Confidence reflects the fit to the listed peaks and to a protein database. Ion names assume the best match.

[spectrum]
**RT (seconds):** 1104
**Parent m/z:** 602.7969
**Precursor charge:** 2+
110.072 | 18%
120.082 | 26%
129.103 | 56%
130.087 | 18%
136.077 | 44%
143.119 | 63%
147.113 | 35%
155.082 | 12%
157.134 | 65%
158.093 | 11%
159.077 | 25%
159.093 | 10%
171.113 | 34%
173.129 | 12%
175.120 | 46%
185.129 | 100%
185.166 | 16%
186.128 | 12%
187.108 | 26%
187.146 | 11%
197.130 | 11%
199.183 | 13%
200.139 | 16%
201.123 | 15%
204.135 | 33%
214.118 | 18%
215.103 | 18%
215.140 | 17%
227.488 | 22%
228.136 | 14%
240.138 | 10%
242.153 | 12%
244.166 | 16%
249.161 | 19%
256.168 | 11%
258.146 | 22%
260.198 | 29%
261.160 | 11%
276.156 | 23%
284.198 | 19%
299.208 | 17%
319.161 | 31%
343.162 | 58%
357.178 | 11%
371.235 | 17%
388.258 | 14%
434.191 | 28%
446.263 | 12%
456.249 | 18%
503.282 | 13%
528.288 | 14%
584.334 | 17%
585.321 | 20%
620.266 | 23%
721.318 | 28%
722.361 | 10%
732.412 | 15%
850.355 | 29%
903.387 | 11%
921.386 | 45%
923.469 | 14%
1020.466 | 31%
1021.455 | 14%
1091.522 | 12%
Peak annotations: {"147.11": "y1 +K", "204.14": "y2 +G", "319.16": "y3 +N(+0.98)", "434.19": "y4 +D", "620.27": "y5 +W", "721.32": "y6 +T", "850.36": "y7 +E", "921.39": "y8 +A", "1020.47": "y9 +V", "185.13": "b2 +LA", "284.20": "b3 +V", "585.32": "b6 +AET", "129.10": "y1-H2O", "130.09": "y1-NH3", "187.11": "y2-NH3", "903.39": "y8-H2O", "157.13": "a2", "159.09": "immonium W"}
Best match: LAVAETWDN(+0.98)GK
Certainty: secure, 99%
Chemical formula: C53H81N13O19 | Matched intensity: 41% | Cleavages seen: 9 of 10 | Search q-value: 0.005 | Measured neutral mass: 1203.579 Da | Residues whose order the peaks leave open: L1-A2

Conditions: For digestion, trypsin was used. Instrument: Q Exactive HF (fragmentation by HCD).